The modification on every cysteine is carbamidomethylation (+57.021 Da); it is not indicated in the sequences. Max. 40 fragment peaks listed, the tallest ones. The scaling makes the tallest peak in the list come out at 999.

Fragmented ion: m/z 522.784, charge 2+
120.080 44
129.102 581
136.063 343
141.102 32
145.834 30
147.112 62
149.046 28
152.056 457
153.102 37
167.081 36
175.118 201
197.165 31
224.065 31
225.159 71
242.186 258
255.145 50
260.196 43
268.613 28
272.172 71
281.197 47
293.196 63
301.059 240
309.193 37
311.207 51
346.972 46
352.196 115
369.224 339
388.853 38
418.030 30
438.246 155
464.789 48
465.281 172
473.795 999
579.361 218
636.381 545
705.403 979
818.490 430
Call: KLS(ph)GPLPPR (99%)
Calculated monoisotopic mass: 1043.5529 Da; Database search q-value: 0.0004; Protein: GEM-interacting protein (GMIP, Q9P107); Residues: 383-391; Taxon: Homo sapiens; Neutral mass: 1043.553 Da
Fragment matches: y1 at 175.118, y2 at 272.172, y3 at 369.224, y5 at 579.361, y6 at 636.381, b2 at 242.186, y2-NH3 at 255.145, y3-NH3 at 352.196, y7-H3PO4 at 705.403, y8-H3PO4 at 818.490, b2-NH3 at 225.159, b3-H3PO4 at 311.207, b5-H3PO4 at 465.281, parent-H3PO4 2+ at 473.795

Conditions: Organism of origin: Homo sapiens. Sample conditions: material: cancer cell line. Protein digestion was performed with trypsin. Measurements were performed with Q Exactive Plus as the instrument.